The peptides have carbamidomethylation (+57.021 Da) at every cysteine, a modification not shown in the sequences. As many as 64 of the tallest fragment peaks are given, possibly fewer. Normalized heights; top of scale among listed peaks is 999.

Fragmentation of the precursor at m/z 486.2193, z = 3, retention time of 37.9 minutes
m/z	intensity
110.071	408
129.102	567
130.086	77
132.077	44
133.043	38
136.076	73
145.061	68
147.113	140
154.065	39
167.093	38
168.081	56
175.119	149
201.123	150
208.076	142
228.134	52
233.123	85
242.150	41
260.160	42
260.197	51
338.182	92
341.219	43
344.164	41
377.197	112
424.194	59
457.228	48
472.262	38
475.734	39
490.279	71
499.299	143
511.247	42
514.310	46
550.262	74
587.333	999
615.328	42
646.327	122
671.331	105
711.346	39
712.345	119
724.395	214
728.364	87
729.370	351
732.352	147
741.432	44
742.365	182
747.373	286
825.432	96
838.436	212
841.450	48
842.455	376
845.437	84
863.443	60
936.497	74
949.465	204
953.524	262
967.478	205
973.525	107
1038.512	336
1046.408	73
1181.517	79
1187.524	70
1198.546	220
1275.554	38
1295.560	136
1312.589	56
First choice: GSNCAENHPIAMR
Confidence: secure, 99%
PTMs: only the fixed ones | Theoretical neutral mass: 1455.6347 Da | Explained intensity: 42% | Backbone bonds with an ion: 10 of 12 | Observed mass: 1455.636 Da
Assigned peaks: 110.071 immonium H; 133.043 immonium C(cam); 145.061 b2; 175.119 y1; 377.197 y3; 475.734 y8-NH3^2; 490.279 y4; 511.247 y9-NH3^2; 587.333 y5; 724.395 y6; 838.436 y7; 949.465 y8-H2O; 967.478 y8; 1038.512 y9; 1181.517 y10-NH3; 1198.546 y10; 1295.560 y11-NH3; 1312.589 y11

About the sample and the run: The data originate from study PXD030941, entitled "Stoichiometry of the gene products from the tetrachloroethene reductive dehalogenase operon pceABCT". Digestion of the proteins employed trypsin. Instrument | Orbitrap Exploris 480.